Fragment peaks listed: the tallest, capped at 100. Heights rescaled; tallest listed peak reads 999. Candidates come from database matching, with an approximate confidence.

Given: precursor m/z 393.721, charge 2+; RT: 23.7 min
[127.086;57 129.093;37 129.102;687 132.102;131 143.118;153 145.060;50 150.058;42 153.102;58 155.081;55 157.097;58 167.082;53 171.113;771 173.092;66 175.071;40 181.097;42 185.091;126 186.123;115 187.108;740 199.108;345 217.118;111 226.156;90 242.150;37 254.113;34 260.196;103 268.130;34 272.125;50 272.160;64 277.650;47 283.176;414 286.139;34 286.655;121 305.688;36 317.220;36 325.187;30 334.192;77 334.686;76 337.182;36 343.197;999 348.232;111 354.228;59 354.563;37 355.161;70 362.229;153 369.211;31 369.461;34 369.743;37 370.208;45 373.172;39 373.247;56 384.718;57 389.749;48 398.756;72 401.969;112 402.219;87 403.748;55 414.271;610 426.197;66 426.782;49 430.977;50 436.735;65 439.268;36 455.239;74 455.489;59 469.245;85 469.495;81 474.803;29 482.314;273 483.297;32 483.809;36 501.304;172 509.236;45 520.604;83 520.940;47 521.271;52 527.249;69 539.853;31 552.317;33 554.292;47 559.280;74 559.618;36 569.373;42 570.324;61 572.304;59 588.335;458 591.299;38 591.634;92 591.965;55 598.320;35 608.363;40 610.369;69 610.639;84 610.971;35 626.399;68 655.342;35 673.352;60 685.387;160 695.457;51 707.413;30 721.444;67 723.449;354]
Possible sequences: {"TPSSPGKL": 0.99}
Modifications: none
Elemental formula: C34H59N9O12
Theoretical neutral mass: 785.4283 Da
Backbone bonds with an ion: 7 of 7
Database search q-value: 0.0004
Source protein: Pyrroline-5-carboxylate reductase 2 (PYCR2, Q96C36)
Taxon: Homo sapiens
Measured neutral mass: 785.427 Da
Identified fragments: 132.102 [y(1)], 171.113 [a(2)], 181.097 [b(2)-H2O], 199.108 [b(2)], 242.150 [y(5)-H2O++], 254.113 [internal PSS-H2O], 260.196 [y(2)], 268.130 [b(3)-H2O], 272.125 [internal PSS], 283.176 [internal PGK], 286.139 [b(3)], 317.220 [y(3)], 334.192 [y(7)-H2O++], 334.686 [y(7)-NH3++], 343.197 [y(7)++], 355.161 [b(4)-H2O], 370.208 [internal SPGK], 373.172 [b(4)], 384.718 [precursor-H2O++], 414.271 [y(4)], 426.197 [internal PSSPG], 483.297 [y(5)-H2O], 501.304 [y(5)], 509.236 [b(6)-H2O], 527.249 [b(6)], 554.292 [internal PSSPGK], 570.324 [y(6)-H2O], 588.335 [y(6)], 655.342 [b(7)], 685.387 [y(7)]

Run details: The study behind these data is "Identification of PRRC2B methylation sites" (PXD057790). Organism: Homo sapiens. Experimental condition: strain: HEK 293T; extract: chymotrypsin digest. Protein digestion was performed with chymotrypsin. The fragmentation method was HCD, and the measurements were made on Q Exactive.